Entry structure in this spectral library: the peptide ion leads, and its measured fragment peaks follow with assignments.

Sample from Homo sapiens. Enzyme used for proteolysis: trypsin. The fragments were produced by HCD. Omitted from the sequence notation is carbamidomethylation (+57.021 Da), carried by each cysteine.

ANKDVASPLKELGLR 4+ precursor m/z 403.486
110.072 8
120.081 20
129.102 100
130.065 5
130.086 8
131.081 5 int. AS-28
136.075 4
141.066 10 int. AS-18
143.117 5
147.112 9
157.013 11
157.097 23 int. SP-28
158.092 9 a2
159.077 5 int. AS
169.061 5 b2-17
170.060 11
175.118 69 y1
183.149 50 int. PL-28
185.079 8
185.092 11 int. SP
186.087 4 b2
187.107 10
200.103 5
209.092 5
210.024 24
211.144 14 int. PL
221.128 19
223.063 9
226.119 5
242.131 4
242.185 5 int. LK
250.644 28
263.652 17
277.651 14
280.165 4
286.165 19
288.204 9 y2
299.061 5
309.199 32 y8^3
314.182 4 b3
343.198 5 int. KDV
345.223 42 y3
349.713 4 y6-17^2
358.226 17 y6^2
368.210 5
386.222 17
414.233 5 int. KDVA
414.767 12 y7^2
429.204 24 b4
458.308 35 y4
463.294 70 y8^2
468.284 4 int. PLKE
500.238 7
506.810 38 y9^2
511.252 12 b5-17
528.277 34 b5
533.323 4 y10-18^2
557.367 10
569.337 4 y5-18
587.351 65 y5
599.313 9 b6
615.313 11
715.443 88 y6
828.529 44 y7
Confidence: 99%

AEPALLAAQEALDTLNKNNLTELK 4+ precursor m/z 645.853
101.071 38 immonium Q
102.055 56 immonium E
110.071 14
120.081 35
129.102 52 y1-18
130.065 9
130.085 10 y1-17
136.075 34
141.102 22 int. PA-28
147.112 28 y1
155.081 28
157.133 26 int. AL-28
159.091 15
169.097 64 int. PA
173.092 100 a2
173.127 13
175.118 14
185.127 14 int. AL
199.180 9
200.102 17 int. AQ
201.086 77 b2
201.122 16 int. LD-28
215.138 12 int. TL
229.117 10 int. LD
241.080 9
258.106 13 int. QE
260.196 33 y2
282.180 66 int. PAL
329.144 11 int. AQE
353.216 11
367.270 16
371.227 11 y3-18
395.265 26 int. PALL
397.721 13
400.268 17
438.303 10
466.302 43 int. PALLA
482.256 14 b5
490.286 19 y4
537.343 23
595.348 25 b6
609.323 12
637.850 10
665.392 13
666.384 21 b7
692.867 10 y12-18^2
693.374 15 y12-18^2 M+1
701.878 43 y12^2
734.341 9
758.424 30 y13^2
793.939 45 y14^2
794.439 52 y14^2 M+1
831.455 17 y7
849.435 11
858.460 31 y15^2
858.963 36 y15^2 M+1
913.973 20 y16-17^2
922.478 12 y16^2
957.999 14 y17^2
959.525 13
993.524 22 y18^2
1050.056 11
1073.593 17 y9
1287.707 9
Confidence: 99%

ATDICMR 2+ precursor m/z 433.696
100.076 23
102.055 3
110.060 10
110.072 14
112.087 5 immonium R-17
115.087 4
116.071 3
120.081 37
127.087 11
129.066 4
129.102 7
130.086 3
132.081 3
133.043 7 immonium C(cam)
136.076 9
137.103 6
137.116 9
145.097 35 a2
146.060 3
147.113 4
155.081 12 b2-18
155.127 7
158.092 6 y1-17
159.091 7
171.076 5
173.092 14 b2
174.055 4
175.119 26 y1
180.102 4
185.127 8
189.087 3 int. TD-28
191.118 4
198.999 6
199.071 3 int. TD-18
201.123 12
215.139 4
217.082 6 int. TD
239.648 19
254.167 6
270.108 10 b3-18
288.118 4 b3
289.133 4 y2-17
290.140 3 y4^2
292.077 3 int. CM
298.211 4
306.159 11 y2
322.187 3
389.148 5 int. DIC
449.163 12 y3-17
466.189 46 y3
531.759 4
567.278 3
579.274 57 y4
605.291 3
616.323 3
625.366 6
677.275 3 y5-17
694.300 100 y5
748.371 3
754.408 3
777.337 4 y6-18
795.346 13 y6
805.331 7
820.355 3
Confidence: 99%

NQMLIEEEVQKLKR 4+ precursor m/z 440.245
129.102 18
130.050 6
132.077 14
172.115 7
175.119 66 y1
183.113 8
195.076 9
199.180 16
201.124 7
209.056 10
211.107 6
213.087 9
215.139 10 int. IE-28
217.137 21 int. ML-28
226.082 31 b2-17
228.134 12 int. VQ
231.097 9 int. EE-28
239.150 9
240.135 12
241.082 30 int. EE-18
243.109 88 b2
243.133 8 int. IE
245.133 7 int. ML
259.092 15 int. EE
264.098 7
298.086 9
303.214 28 y2
323.068 7
327.724 18
328.217 30 y5-17^2
336.731 8 y5^2
337.869 13
339.112 10
340.095 19
345.225 10
352.113 7
357.122 15 b3-17
370.124 17
374.149 100 b3
374.881 6
380.883 16
386.263 33 y6^2
416.298 49 y3
450.785 32 y7^2
452.196 7
453.180 8
460.251 8
470.206 12 b4-17
487.234 39 b4
497.301 8
497.788 7
506.301 43 y8-18^2
515.306 46 y8^2
544.393 56 y4
561.816 18
570.822 69 y9-18^2
579.827 54 y9^2
636.370 26 y10^2
654.444 7
655.427 10 y5-17
672.451 46 y5
692.913 7 y11^2
771.518 22 y6
900.561 12 y7
Confidence: 99%

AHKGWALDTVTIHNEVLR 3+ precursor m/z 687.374
101.071 13
102.055 26 immonium E
110.071 62 immonium H
120.081 31
129.102 57
130.065 43
130.086 9
133.043 21
136.075 19
143.118 7
147.112 16
159.091 30 immonium W
166.061 11
170.060 8
173.128 11 int. TV-28
175.119 25 y1
181.108 19 a2
185.164 12
187.144 9 int. TI-28
192.076 23
197.128 14 int. TI-18
201.123 11 int. TV
209.103 100 b2
215.138 11 int. TI
217.133 8
244.110 8 int. GW
266.124 13
266.159 7 int. HK
315.144 12 int. GWA
337.198 9 b3
384.211 24 y6^2
387.271 7 y3
436.197 7
458.228 7
491.280 9 y8^2
494.188 7
516.314 8 y4
522.230 14
529.273 11
562.739 7
576.251 17
583.265 10
591.335 9 y10^2
593.269 12
618.339 8
630.354 26 y5
631.349 11
694.318 15
736.288 7
740.910 8 y13^2
767.415 46 y6
809.905 7
862.458 11 y15^2
880.496 17 y7
918.407 12
926.506 24 y16^2
936.436 7
981.547 38 y8
1017.484 7
1080.610 10 y9
1146.538 8
1147.543 9
1181.661 10 y10
1296.697 13 y11
Confidence: 99%